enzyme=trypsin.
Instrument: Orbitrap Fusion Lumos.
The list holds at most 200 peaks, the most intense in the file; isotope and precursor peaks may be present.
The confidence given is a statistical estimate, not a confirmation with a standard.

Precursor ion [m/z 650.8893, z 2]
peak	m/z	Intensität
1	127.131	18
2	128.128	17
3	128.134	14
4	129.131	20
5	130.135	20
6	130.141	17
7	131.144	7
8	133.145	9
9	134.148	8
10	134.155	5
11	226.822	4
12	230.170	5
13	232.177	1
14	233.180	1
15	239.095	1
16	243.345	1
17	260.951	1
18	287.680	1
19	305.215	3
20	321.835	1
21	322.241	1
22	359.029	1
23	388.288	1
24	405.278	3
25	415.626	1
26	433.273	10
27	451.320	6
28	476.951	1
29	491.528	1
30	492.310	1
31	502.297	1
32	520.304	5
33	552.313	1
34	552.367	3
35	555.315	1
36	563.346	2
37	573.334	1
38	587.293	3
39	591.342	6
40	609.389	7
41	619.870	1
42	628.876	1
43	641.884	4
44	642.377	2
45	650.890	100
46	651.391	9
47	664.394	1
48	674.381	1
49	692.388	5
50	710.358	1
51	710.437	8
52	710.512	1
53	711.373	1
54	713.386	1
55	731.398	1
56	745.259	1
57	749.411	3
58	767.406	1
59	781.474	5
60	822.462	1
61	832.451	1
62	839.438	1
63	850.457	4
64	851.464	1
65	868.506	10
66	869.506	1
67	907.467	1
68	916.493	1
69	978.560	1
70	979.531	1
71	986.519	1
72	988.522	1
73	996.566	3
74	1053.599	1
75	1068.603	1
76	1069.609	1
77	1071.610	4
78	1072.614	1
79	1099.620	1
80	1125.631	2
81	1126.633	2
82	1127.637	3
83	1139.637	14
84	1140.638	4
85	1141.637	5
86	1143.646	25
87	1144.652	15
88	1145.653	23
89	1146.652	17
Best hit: (tmtpro)-QSATGTK(tmtpro) (very high)
PTMs: a TMTpro tag on the N-terminus and a TMTpro tag on K7; Molecular formula: C43[13C]14H99N11[15N]4O18; Calculated mass: 1299.7644 Da; Explained intensity: 69%; Cleavages seen: 6 of 6; Precursor neutral mass: 1299.764 Da
Peak labels:
mz,ion
127.131,tag reporter
128.128,tag reporter
128.134,tag reporter
129.131,tag reporter
130.135,tag reporter
130.141,tag reporter
131.144,tag reporter
133.145,tag reporter
134.148,tag reporter
134.155,tag reporter
305.215,intact tag
405.278,a1
433.273,b1
451.320,y1
492.310,a2
502.297,b2-H2O
520.304,b2
552.367,y2
563.346,a3
573.334,b3-H2O
591.342,b3
609.389,y3
641.884,p-H2O++
642.377,p-NH3++
650.890,p++
651.391,p++ iso1
664.394,a4
674.381,b4-H2O
692.388,b4
710.437,y4
731.398,b5-H2O
749.411,b5
781.474,y5
822.462,a6
832.451,b6-H2O
850.457,b6
851.464,b6 iso1
868.506,y6
869.506,y6 iso1